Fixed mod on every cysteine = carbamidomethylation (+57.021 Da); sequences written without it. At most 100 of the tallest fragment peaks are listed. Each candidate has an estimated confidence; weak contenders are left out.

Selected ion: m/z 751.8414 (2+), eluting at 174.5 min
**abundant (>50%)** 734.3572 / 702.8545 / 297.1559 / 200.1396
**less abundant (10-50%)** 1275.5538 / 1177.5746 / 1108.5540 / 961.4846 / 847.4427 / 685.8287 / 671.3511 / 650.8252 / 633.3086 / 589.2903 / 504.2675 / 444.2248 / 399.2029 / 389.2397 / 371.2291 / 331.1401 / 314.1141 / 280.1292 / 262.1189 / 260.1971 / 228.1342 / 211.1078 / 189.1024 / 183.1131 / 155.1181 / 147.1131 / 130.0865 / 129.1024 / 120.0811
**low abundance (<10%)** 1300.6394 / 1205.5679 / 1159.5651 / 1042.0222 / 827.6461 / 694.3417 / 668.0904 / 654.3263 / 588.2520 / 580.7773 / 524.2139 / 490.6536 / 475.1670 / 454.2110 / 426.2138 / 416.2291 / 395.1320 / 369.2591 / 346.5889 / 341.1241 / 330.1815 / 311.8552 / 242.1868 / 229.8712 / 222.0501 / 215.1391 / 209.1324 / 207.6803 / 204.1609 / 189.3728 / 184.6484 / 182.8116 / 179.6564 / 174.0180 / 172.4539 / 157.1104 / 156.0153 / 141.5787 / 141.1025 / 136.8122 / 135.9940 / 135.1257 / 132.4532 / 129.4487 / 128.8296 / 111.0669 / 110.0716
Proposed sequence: NLS(ph)FNITEDELK, almost certain
Mods: phosphorylation on S3
Molecular formula: C62H100N15O26P
Share of listed intensity explained: 65%
Bond coverage: 10 of 11
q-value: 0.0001
Protein match: Nucleolin (Ncl, P09405)
Taxon: Mus musculus
Residues whose order the peaks leave open: N1-L2
Ion assignments:
| m/z | ion |
|---|---|
| 200.1396 | a2 |
| 297.1559 | b3-H3PO4 |
| 734.3572 | y6 |
| 702.8545 | precursor-H3PO4 2+ |
| 1108.5540 | y9 |
| 1177.5746 | y10-H3PO4 |
| 847.4427 | y7 |
| 961.4846 | y8 |
| 228.1342 | b2 |
| 147.1131 | y1 |
| 260.1971 | y2 |
| 1275.5538 | y10 |
| 504.2675 | y4 |
| 130.0865 | y1-NH3 |
| 211.1078 | b2-NH3 |
| 371.2291 | y3-H2O |
| 633.3086 | y5 |
| 589.2903 | y10-H3PO4 2+ |
| 444.2248 | b4-H3PO4 |
| 129.1024 | y1-H2O |
| 389.2397 | y3 |
| 120.0811 | immonium F |
| 262.1189 | int. FN |
| 671.3511 | b6-H3PO4 |
| 475.1670 | int. TEDE |
| 395.1320 | b3 |
| 242.1868 | y2-H2O |
| 215.1391 | int. IT |

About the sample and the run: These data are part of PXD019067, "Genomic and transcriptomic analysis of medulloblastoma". Organism: Mus musculus. Sample details: material: cerebellar neural progenitor cells (primary culture); extract: phosphopeptides. enzyme=trypsin. Instrument: LTQ Orbitrap Elite.